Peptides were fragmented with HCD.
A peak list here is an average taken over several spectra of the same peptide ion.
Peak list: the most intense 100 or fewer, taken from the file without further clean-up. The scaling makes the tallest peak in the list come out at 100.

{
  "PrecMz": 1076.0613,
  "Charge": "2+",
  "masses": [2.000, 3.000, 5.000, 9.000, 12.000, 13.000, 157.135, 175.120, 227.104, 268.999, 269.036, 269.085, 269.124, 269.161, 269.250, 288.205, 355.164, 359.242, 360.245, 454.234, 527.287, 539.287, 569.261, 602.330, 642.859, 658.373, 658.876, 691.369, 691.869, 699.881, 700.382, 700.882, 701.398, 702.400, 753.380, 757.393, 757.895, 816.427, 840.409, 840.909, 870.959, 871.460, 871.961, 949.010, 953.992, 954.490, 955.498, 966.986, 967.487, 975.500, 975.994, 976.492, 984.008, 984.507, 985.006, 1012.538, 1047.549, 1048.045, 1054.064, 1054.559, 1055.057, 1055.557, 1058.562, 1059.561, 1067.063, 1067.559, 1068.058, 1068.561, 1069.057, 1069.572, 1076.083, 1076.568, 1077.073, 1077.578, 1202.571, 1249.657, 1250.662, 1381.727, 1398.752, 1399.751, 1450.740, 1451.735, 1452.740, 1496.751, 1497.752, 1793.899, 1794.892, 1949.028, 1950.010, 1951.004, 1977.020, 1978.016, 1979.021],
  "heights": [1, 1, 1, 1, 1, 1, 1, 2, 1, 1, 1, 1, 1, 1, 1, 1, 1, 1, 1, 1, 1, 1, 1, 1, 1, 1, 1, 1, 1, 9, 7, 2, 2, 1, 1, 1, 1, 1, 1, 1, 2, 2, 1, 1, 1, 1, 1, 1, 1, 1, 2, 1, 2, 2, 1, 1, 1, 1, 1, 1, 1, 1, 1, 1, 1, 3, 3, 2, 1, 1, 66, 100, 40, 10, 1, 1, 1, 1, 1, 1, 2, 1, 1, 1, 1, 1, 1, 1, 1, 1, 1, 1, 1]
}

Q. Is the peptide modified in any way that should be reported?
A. No modification to report.

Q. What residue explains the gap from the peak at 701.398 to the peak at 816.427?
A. gap=115.029; residue=aspartate (D); residue mass=115.027

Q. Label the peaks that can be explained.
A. 157.135 a2, 175.120 y1, 227.104 PE internal, 288.205 y2, 355.164 PEGA internal, 359.242 y3, 360.245 y3 isotope, 454.234 PEGAV internal, 539.287 b6, 569.261 PEGAVD internal, 602.330 y5, 642.859 y11(2+), 691.369 y12-NH3(2+), 691.869 y12-NH3(2+) isotope, 699.881 y12(2+), 700.382 y12(2+) isotope, 700.882 y12(2+) 2nd isotope, 701.398 y6, 702.400 y6 isotope, 753.380 b8, 757.393 y13(2+), 757.895 y13(2+) isotope, 816.427 y7, 870.959 y16(2+), 871.460 y16(2+) isotope, 871.961 y16(2+) 2nd isotope, 975.500 y18-NH3(2+), 975.994 y18-NH3(2+) isotope, 976.492 y18-NH3(2+) 2nd isotope, 984.008 y18(2+), 984.507 y18(2+) isotope, 985.006 y18(2+) 2nd isotope, 1067.063 prec-H2O(2+), 1067.559 prec-NH3(2+), 1068.058 prec-NH3(2+) isotope, 1068.561 prec-NH3(2+) 2nd isotope, 1069.057 prec-NH3(2+) 3rd isotope, 1076.083 prec(2+), 1076.568 prec(2+) isotope, 1077.073 prec(2+) 2nd isotope, 1077.578 prec(2+) 3rd isotope, 1381.727 y12-NH3, 1398.752 y12, 1399.751 y12 isotope, 1450.740 b14, 1451.735 b14 isotope, 1452.740 b14 2nd isotope, 1496.751 y13-NH3, 1497.752 y13-NH3 isotope, 1949.028 a19, 1950.010 a19 isotope, 1951.004 a19 2nd isotope, 1977.020 b19, 1978.016 b19 isotope, 1979.021 b19 2nd isotope

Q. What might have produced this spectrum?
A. AIPEGAVDNAQLRDVNEAIR
Est. probability: 0.99
Alternative assignments: none

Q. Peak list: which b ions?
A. b6, b8, b14 and b19.

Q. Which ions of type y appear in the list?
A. y1, y2, y3, y5, y6, y7, y11, y12, y13, y16 and y18.

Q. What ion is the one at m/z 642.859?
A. m/z 642.859 represents y11(2+), namely the last 11 residues (AQLRDVNEAIR), charge 2+.